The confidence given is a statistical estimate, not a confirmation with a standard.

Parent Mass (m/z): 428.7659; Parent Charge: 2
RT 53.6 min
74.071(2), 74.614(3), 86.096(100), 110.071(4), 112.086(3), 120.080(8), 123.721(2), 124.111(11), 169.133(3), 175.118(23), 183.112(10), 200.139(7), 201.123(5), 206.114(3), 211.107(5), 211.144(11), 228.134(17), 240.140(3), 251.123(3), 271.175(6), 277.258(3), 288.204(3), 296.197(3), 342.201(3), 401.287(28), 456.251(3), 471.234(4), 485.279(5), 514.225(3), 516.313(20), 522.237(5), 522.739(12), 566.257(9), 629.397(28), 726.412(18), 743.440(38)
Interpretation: INLDILR, 50%; alternatively LNLDLIR, 50%
Leucine and isoleucine cannot be told apart here.
Annotation (best match):
86.096 → Imm-L/I
743.440 → y6
629.397 → y5
401.287 → y3
175.118 → y1
516.313 → y4
726.412 → y6-NH3
228.134 → b2
200.139 → a2
271.175 → y2-NH3
211.107 → b2-NH3
288.204 → y2
112.086 → Imm-R-NH3
342.201 → int. LDI

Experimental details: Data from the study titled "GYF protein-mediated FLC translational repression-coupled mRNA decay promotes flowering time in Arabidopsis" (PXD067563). Organism: Arabidopsis thaliana. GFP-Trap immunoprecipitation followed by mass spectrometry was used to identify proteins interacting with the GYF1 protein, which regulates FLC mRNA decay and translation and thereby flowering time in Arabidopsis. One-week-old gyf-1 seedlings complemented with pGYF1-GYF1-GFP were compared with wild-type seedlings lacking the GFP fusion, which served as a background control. Recorded for this sample: material: seedlings; time: 1 week old; genotype: wild type; treatment: GFP-Trap pull-down; extract: GFP-Trap immunoprecipitate, on-bead digest. Cleavage enzyme: trypsin. Fragmentation was carried out by HCD, with Orbitrap Eclipse as the instrument.